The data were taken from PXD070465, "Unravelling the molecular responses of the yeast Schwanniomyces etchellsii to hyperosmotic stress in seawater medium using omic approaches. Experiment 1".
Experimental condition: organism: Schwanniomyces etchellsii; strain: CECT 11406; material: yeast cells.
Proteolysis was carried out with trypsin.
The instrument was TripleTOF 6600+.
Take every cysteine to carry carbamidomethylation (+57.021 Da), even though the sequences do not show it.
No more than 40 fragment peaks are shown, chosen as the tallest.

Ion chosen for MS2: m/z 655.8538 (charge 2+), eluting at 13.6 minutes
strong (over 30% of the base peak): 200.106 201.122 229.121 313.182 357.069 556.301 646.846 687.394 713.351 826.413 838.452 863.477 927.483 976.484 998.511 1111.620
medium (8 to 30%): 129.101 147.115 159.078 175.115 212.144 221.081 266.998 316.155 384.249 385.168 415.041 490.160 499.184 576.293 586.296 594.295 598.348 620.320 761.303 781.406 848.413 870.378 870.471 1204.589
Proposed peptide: AQLATLHQLCR
Assignment confidence: 0.99
Other contenders: none
Modifications: only the fixed ones; Theoretical neutral mass: 1309.6925 Da; Error: +0.4 ppm; Backbone bonds with an ion: 6 of 10; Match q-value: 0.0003; Observed mass: 1309.693 Da; Stretches of unproven order: A1-Q2, T5-L6, L9-R11
Assigned peaks: 200.106 -> b2; 313.182 -> b3; 556.301 -> y9^2; 576.293 -> y4; 598.348 -> b6; 646.846 -> p-H2O^2; 713.351 -> y5; 863.477 -> b8; 927.483 -> y7; 998.511 -> y8; 1111.620 -> y9